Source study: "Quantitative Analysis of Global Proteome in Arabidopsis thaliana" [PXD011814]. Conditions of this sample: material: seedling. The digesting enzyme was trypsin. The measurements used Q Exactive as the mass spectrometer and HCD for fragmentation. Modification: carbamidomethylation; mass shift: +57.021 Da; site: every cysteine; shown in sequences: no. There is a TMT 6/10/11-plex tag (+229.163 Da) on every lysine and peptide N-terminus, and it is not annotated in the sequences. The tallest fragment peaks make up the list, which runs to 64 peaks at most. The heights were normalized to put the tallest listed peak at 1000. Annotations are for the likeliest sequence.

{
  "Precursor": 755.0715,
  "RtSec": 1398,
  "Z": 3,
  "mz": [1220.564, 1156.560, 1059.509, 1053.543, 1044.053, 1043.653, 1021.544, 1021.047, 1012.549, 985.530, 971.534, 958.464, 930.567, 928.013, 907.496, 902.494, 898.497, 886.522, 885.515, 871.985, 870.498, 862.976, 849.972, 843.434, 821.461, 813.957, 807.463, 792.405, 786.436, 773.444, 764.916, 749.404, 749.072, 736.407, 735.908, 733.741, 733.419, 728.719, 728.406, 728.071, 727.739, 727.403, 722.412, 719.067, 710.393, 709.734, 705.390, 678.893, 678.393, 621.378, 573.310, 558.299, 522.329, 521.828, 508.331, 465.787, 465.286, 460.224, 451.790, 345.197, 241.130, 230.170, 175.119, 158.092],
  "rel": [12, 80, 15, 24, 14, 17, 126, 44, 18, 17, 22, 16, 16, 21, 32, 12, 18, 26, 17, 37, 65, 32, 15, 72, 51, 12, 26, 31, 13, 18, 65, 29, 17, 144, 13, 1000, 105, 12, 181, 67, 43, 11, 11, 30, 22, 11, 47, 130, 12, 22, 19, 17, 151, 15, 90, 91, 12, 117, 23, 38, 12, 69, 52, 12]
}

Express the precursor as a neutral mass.
The expression (m/z − 1.00728) × 3 evaluates to 2262.193 Da.

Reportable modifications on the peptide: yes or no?
Yes, it is modified: oxidation on M15.

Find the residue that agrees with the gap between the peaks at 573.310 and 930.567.
The distance between the peaks is 357.257, which fits the residue mass of lysine (K) with a TMT 6/10/11-plex tag, 357.258.

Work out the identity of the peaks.
y_1-NH3+	158.09
y_1+	175.12
cleaved tag	230.17
b_1+	345.20
b_2+	460.22
b_4++	465.79
b_5++	522.33
y_5-CH4SO+	558.30
b_3+	573.31
b_7++	621.38
b_8++	678.89
b_9-H2O++	727.40
y_7-CH4SO+	728.41
precursor-CH4SO+++	733.74
b_9++	736.41
precursor-H2O+++	749.07
precursor-NH3+++	749.40
b_10++	764.92
y_7+	792.41
b_11++	821.46
y_8-CH4SO+	843.43
b_12-H2O++	862.98
y_14-CH4SO++	870.50
b_12++	871.99
b_13-H2O++	898.50
y_14++	902.49
b_13++	907.50
b_4+	930.57
y_9-CH4SO+	958.46
b_14++	971.53
b_5+	1043.65
y_10-CH4SO+	1059.51
y_11-CH4SO+	1156.56
y_11+	1220.56

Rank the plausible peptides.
{"DDLKLPTDDGLTAQM[Oxidation]R": "near certain"}

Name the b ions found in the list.
b1, b2, b3, b4, b5, b7, b8, b9, b10, b11, b12, b13 and b14.

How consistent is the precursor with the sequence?
Calculated m/z: 755.0717; error: -0.2 ppm.